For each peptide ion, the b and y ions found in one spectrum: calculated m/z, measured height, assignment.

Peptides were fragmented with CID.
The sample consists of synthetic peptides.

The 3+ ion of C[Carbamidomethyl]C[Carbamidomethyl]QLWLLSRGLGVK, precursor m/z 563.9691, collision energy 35
237.16:1 <y5^2+>
246.18:15 <y2>
303.20:31 <y3>
315.21:11 <y6^2+>
321.07:105 <b2>
358.72:73 <y7^2+>
415.27:200 <y8^2+>
416.29:21 <y4>
449.13:89 <b3>
471.81:426 <y9^2+>
473.31:53 <y5>
609.30:23 <b9^2+>
621.39:460 <y11^2+>
629.41:33 <y6>
637.81:33 <b10^2+>
685.42:999 <y12^2+>
694.35:34 <b11^2+>
716.44:93 <y7>
722.86:94 <b12^2+>
748.29:57 <b5>
765.43:252 <y13^2+>
772.40:63 <b13^2+>
829.53:79 <y8>
861.37:44 <b6>
942.61:25 <y9>
974.46:9 <b7>
1061.49:1 <b8>
1128.69:5 <y10>
1217.59:1 <b9>
1241.77:1 <y11>
1274.61:1 <b10>
1444.72:3 <b12>

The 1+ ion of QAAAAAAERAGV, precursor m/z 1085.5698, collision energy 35
342.18:17 <b4>
402.25:961 <y4>
413.21:33 <b5>
484.25:78 <b6>
531.29:93 <y5>
555.29:98 <b7>
602.33:157 <y6>
673.36:192 <y7>
684.33:155 <b8>
744.40:227 <y8>
815.44:398 <y9>
840.43:812 <b9>
886.47:454 <y10>
911.47:351 <b10>
957.51:140 <y11>
968.49:999 <b11>

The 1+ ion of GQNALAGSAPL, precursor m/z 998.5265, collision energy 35
300.13:3 <b3>
300.19:3 <y3>
371.17:4 <b4>
444.25:4 <y5>
484.25:11 <b5>
515.28:44 <y6>
555.29:67 <b6>
612.31:18 <b7>
628.37:13 <y7>
699.34:103 <b8>
699.40:103 <y8>
770.38:999 <b9>
813.45:13 <y9>
867.43:21 <b10>
941.51:2 <y10>